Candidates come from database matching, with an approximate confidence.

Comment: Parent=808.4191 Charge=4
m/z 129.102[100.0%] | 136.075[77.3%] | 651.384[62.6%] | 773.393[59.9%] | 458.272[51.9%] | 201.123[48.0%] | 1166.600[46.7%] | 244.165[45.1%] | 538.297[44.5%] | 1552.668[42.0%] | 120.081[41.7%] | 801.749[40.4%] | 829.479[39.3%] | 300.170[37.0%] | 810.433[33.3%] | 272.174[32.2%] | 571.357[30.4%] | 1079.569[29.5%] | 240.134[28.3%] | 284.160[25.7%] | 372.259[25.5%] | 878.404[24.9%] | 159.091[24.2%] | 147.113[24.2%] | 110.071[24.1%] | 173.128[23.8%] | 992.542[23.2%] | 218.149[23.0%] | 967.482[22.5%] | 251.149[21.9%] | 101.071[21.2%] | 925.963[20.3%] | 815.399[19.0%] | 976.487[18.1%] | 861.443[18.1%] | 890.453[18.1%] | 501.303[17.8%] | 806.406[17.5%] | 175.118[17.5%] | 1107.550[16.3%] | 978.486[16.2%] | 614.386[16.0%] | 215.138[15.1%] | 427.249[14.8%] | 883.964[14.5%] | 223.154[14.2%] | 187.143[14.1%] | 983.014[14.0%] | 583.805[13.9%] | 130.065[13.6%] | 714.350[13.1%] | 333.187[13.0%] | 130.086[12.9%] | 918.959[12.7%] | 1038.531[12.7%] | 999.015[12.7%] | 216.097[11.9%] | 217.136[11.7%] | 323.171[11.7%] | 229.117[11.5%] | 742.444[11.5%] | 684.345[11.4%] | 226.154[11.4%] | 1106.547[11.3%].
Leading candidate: ISTVHIPDDQKTEFPAATLSSYSQIEKPK (99%)
Precursor error: -1.0 ppm
From protein: Centrosome-associated protein ALMS1 (ALMS1, Q8TCU4)
Residues: 1998-2026
Neutral mass: 3229.647 Da
Order taken from the database: I1-S2, T3-H5, P7-D9, T12-E13, P15-A16
Annotated peaks: 101.071 Q immonium, 110.071 H immonium, 120.081 F immonium, 129.102 y1-H2O, 130.086 y1-NH3, 136.075 Y immonium, 147.113 y1, 173.128 a2, 187.143 int TL-CO, 201.123 b2, 215.138 int TL, 216.097 int SQ, 223.154 int HI-CO, 226.154 y2-H2O, 240.134 int PAA, 244.165 y2, 251.149 int HI, 284.160 b3-H2O, 372.259 y3, 501.303 y4, 538.297 b5, 583.805 y10(2+), 614.386 y5, 651.384 b6, 742.444 y6, 806.406 b14(2+), 810.433 y15(2+), 829.479 y7, 883.964 y16(2+), 890.453 b16(2+), 925.963 b17(2+), 967.482 b18-H2O(2+), 976.487 b18(2+), 978.486 b9, 992.542 y8, 999.015 y18(2+), 1079.569 y9, 1106.547 b10, 1166.600 y10

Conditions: Biological source: Homo sapiens. Part of the Human Proteome Project chromosome-centric effort to find missing proteins in ejaculated human spermatozoa. Sperm proteins were fractionated and analysed by shotgun LC-MS/MS, with candidate missing proteins validated by targeted LC-SRM and antibody-based methods. Sample conditions: material: ejaculated spermatozoa. Digestion protease: trypsin. The experiment used HCD for fragmentation.